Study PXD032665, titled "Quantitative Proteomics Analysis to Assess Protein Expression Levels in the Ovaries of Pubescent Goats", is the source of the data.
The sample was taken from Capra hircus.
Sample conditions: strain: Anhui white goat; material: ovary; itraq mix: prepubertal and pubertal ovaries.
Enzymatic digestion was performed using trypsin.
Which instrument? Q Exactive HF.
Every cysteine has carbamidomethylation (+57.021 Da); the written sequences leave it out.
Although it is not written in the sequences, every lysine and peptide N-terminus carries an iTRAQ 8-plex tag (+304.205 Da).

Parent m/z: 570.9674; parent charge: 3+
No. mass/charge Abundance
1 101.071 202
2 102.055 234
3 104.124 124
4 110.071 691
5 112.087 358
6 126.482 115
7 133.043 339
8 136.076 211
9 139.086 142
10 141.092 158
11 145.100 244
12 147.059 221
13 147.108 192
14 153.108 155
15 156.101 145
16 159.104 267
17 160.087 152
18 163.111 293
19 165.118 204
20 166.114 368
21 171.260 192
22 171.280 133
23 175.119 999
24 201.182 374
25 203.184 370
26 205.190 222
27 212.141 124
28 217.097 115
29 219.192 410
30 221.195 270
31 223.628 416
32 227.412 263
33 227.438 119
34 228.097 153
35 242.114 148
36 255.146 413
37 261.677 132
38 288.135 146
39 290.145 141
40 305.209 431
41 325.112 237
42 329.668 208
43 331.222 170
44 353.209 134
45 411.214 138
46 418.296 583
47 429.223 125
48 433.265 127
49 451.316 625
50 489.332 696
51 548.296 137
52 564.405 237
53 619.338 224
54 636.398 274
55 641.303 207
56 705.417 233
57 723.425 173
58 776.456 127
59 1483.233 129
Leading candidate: LAFSAVCPDDRR
Assignment confidence: firm, 99%
Other candidates: none close
Formula: C66[13C]7H119N22[15N]O22S
Monoisotopic mass: 1709.8826 Da
Precursor error: -1.3 ppm
Explained intensity: 35%
Observed mass: 1709.880 Da
Peak assignments:
175.119  y1
489.332  b2
418.296  b1
223.628  y3^2
166.114  y2^2
112.087  immonium R-NH3
133.043  immonium C(cam)
636.398  b3
705.417  b4-H2O
329.668  y5^2
641.303  y5-NH3
723.425  b4
331.222  y2
776.456  b5-H2O
429.223  y3-NH3